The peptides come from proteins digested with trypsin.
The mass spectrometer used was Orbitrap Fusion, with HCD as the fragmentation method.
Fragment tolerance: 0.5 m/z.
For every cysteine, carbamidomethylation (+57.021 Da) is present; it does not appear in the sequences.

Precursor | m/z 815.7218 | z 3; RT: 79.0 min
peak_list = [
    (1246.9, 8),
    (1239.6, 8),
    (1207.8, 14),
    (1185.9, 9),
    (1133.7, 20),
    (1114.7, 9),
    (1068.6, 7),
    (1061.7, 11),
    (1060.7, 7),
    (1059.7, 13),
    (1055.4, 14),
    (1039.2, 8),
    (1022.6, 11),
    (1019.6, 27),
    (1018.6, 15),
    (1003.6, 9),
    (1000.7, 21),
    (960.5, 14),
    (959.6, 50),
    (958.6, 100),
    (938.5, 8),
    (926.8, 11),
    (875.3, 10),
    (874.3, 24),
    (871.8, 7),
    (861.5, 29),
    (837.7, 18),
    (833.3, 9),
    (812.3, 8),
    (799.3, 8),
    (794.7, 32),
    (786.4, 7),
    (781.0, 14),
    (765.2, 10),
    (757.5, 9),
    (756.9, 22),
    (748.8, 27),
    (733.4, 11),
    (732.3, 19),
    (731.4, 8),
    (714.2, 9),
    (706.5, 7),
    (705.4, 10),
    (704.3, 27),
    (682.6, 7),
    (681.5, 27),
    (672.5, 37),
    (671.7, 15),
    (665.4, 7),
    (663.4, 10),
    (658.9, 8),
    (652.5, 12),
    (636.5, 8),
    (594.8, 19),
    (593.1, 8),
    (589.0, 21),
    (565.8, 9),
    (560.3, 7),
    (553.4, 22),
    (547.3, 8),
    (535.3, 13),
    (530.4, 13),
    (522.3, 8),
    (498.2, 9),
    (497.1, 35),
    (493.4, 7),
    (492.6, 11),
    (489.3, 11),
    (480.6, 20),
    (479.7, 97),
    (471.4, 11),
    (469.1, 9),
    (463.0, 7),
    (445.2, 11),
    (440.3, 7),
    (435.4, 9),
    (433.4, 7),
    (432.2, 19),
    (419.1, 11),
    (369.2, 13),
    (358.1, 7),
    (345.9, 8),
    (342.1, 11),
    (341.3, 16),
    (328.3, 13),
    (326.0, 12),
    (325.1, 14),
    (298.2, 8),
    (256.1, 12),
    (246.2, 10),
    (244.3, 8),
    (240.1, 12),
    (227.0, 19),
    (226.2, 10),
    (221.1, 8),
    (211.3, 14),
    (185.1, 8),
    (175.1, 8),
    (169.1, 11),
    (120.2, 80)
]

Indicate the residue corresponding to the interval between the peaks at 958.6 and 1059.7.
The peaks are 101.1 apart, matching threonine (T) with residue mass 101.0.

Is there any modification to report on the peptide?
No, nothing to report.

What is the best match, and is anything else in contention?
LAPAAEQPQDFAFTPENADWAR - 0.99

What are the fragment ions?
* 120.2 = imm. F
* 175.1 = y1
* 185.1 = b2
* 246.2 = y2
* 432.2 = y3
* 479.7 = y8 2+
* 530.4 = y9 2+ or y4-NH3
* 547.3 = y4
* 553.4 = b6
* 663.4 = b7-H2O
* 681.5 = b7
* 682.6 = b7 13C
* 732.3 = y6
* 733.4 = y6 13C
* 861.5 = y7
* 958.6 = y8
* 959.6 = y8 13C
* 1003.6 = b10-H2O
* 1059.7 = y9
* 1060.7 = y9 13C
* 1239.6 = b12